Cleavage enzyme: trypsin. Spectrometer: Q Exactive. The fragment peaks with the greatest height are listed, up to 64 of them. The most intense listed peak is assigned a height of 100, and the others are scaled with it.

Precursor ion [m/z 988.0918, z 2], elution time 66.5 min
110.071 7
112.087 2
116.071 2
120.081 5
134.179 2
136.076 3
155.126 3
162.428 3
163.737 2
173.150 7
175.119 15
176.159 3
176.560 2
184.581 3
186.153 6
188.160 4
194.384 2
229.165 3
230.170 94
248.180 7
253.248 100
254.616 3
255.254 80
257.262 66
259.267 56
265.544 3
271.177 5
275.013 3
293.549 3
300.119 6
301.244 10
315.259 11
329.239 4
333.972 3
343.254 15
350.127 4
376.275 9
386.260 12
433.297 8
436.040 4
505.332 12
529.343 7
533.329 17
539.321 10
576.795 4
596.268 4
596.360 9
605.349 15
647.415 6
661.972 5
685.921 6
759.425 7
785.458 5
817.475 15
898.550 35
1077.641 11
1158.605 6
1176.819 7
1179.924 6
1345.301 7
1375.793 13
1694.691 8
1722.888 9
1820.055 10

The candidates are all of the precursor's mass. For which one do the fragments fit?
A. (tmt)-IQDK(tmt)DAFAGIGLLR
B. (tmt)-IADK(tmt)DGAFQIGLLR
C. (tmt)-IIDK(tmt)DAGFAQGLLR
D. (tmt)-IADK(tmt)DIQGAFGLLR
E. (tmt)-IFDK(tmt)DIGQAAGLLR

Best fit: E
Ion types: b and y; matched: 3 for A, 3 for B, 3 for C, 3 for D and 10 for E.

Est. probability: 99%
Interpreted peaks: 175.12 y1, 529.34 y5, 785.46 y8, 898.55 y9, 685.92 y11^2+, 343.25 b1, 605.35 b3, 1077.64 b5, 1375.79 b8, 759.43 b10^2+, 271.18 y2-17, 315.26 a1, 112.09 imm R-17, 120.08 imm F, 230.17 whole tag